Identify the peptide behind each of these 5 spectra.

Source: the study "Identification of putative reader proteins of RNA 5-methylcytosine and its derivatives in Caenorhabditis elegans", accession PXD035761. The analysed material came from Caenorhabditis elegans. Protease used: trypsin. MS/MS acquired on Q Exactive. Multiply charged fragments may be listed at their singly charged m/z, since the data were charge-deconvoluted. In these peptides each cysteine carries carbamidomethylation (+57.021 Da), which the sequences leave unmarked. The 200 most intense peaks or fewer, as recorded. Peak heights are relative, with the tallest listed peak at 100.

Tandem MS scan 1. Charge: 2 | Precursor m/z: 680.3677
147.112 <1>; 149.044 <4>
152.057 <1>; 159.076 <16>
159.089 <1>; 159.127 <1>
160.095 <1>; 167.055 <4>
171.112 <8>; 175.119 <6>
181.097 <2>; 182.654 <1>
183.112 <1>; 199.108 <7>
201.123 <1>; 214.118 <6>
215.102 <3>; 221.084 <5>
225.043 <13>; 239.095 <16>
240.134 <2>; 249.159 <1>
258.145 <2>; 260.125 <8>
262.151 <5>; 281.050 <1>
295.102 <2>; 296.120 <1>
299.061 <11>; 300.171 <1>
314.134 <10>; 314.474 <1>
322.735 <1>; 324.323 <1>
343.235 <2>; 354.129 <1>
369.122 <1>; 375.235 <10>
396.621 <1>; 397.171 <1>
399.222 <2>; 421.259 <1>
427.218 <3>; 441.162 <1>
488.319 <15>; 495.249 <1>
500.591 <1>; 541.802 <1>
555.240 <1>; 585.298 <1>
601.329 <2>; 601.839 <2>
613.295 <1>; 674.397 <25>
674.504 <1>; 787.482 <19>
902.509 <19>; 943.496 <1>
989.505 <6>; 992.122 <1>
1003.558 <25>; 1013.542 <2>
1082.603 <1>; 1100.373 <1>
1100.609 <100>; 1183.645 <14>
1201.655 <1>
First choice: SATPTDLWILSR (99%)
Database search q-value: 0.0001
Organism: Caenorhabditis elegans
Stretches of unproven order: S1-A2
Peak identities: 1100.609: y9; 674.397: y5; 1003.558: y8; 787.482: y6; 902.509: y7; 159.076: b2; 488.319: y4; 1183.645: y10-H2O; 375.235: y3; 314.134: int(PTD); 171.112: int(TP-CO); 260.125: b3; 199.108: int(TP); 175.119: y1; 262.151: y2; 427.218: int(PTDL); 181.097: int(TP-H2O); 601.329: y10(2+); 541.802: y9-H2O(2+); 159.089: imm. W; 1201.655: y10; 555.240: b6-H2O; 300.171: int(LW); 201.123: int(LS); 183.112: int(LS-H2O); 613.295: int(PTDLW); 1082.603: y9-H2O

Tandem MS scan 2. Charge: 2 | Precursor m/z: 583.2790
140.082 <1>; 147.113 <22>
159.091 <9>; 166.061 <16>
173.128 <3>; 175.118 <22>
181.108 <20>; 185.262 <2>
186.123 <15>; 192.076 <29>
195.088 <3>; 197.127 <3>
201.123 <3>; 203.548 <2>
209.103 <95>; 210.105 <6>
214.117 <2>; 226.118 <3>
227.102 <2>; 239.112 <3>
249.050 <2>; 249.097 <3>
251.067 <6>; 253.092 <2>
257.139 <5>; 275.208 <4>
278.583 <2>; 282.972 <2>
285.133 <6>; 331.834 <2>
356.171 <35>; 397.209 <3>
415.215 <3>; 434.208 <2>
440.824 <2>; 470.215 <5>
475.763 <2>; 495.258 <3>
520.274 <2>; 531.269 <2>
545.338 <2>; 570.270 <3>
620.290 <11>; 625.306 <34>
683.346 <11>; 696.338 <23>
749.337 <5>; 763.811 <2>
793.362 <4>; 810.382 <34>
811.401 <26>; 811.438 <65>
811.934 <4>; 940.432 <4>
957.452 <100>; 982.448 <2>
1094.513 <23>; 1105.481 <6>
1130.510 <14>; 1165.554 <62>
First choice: AHFNAPSHER (99%)
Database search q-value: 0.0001
Organism: Caenorhabditis elegans
Stretches of unproven order: P6-E9
Peak identities: 957.452: y8; 209.103: b2; 1165.554: prec; 356.171: b3; 810.382: y7; 625.306: y5; 696.338: y6; 1094.513: y9; 175.118: y1; 181.108: a2; 620.290: b6-H2O; 285.133: int(HF); 210.105: b2 13C; 470.215: b4; 257.139: int(HF-CO); 940.432: y8-NH3; 793.362: y7-NH3

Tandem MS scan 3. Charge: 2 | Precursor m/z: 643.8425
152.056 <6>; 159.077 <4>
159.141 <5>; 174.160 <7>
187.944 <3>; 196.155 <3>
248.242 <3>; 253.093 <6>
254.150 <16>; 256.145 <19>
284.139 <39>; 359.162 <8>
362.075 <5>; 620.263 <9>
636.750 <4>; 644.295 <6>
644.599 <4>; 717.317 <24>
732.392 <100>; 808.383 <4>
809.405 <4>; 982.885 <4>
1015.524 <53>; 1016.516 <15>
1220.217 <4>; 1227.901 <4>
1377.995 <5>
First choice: GTLPWPPEYVK (90%)
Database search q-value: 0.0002
Organism: Caenorhabditis elegans
Stretches of unproven order: G1-T2, P4-W5, P6-K11
Peak identities: 732.392: y6; 1015.524: y8; 284.139: int(PW); 256.145: int(PW-CO); 254.150: b3-H2O; 159.077: b2

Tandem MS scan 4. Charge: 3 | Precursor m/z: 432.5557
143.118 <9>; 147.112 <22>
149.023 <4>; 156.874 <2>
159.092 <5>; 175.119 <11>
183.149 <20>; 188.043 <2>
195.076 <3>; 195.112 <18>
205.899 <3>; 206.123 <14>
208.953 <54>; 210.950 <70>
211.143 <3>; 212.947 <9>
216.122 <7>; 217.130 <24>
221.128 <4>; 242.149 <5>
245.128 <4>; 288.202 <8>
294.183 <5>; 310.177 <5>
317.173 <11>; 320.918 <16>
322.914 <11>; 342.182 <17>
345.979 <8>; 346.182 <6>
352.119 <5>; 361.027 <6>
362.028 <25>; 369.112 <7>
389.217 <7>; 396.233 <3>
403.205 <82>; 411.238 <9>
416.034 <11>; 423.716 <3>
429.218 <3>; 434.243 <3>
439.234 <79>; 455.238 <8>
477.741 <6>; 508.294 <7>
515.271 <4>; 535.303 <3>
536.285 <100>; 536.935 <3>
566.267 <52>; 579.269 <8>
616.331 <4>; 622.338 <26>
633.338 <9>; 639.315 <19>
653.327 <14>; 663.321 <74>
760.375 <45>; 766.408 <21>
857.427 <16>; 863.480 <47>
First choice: FPPPPPPYGGGGR (98%)
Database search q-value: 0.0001
Organism: Caenorhabditis elegans
Stretches of unproven order: F1-P2
Peak identities: 536.285: b5; 403.205: y5; 439.234: b4; 663.321: y7; 566.267: y6; 760.375: y8; 217.130: a2; 195.112: int(PP); 342.182: b3; 857.427: y9; 175.119: y1; 411.238: a4; 633.338: b6; 508.294: a5; 389.217: int(PPPP); 477.741: y10(2+); 346.182: y4; 245.128: b2; 429.218: y9(2+)

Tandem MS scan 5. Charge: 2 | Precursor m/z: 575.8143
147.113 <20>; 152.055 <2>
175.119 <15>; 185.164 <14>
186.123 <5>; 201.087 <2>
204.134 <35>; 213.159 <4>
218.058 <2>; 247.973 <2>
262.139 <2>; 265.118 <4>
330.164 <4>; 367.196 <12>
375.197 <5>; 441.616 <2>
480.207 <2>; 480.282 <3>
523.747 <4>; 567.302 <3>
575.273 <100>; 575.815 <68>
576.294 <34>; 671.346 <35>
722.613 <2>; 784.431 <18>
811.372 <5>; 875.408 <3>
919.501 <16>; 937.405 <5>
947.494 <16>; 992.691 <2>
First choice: RQSLGELYGK (90%)
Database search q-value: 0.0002
Organism: Caenorhabditis elegans
Stretches of unproven order: R1-E6
Peak identities: 575.815: prec(2+); 204.134: y2; 671.346: b6; 147.113: y1; 784.431: b7; 947.494: b8; 919.501: a8; 367.196: y3; 186.123: y2-H2O; 480.282: y4; 567.302: prec-NH3(2+)